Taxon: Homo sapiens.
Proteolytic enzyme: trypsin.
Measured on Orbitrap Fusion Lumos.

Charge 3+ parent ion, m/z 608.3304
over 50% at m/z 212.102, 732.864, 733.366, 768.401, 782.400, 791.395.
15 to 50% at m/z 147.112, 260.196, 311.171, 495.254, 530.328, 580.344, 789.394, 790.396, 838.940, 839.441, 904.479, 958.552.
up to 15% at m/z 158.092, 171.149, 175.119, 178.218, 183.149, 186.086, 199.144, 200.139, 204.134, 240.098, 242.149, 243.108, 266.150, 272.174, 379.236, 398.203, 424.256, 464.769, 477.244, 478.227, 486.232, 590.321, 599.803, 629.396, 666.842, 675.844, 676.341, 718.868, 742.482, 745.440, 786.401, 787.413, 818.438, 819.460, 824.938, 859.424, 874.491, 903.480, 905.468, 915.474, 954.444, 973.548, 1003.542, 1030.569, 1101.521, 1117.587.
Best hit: AREEFRPTIYSNVIK (confidence 90%)
Mods: none
Elemental formula: C82H131N23O24
Calculated mass: 1821.9737 Da
Error: -2.4 ppm
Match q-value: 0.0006
Taxon: Homo sapiens
Order not shown by the fragments: A1-E4, F5-R6, P7-S11
Fragment assignments: y1 at 147.112 | y2 at 260.196 | b4 at 486.232 | b6 at 789.394 | b11²⁺ at 675.844 | b12²⁺ at 732.864 | b13²⁺ at 782.400 | b14²⁺ at 838.940 | y7-NH3 at 819.460 | b11-H2O²⁺ at 666.842 | int(IYSN) at 478.227 | b11²⁺ M+1 at 676.341 | b12²⁺ M+1 at 733.366 | b14²⁺ M+1 at 839.441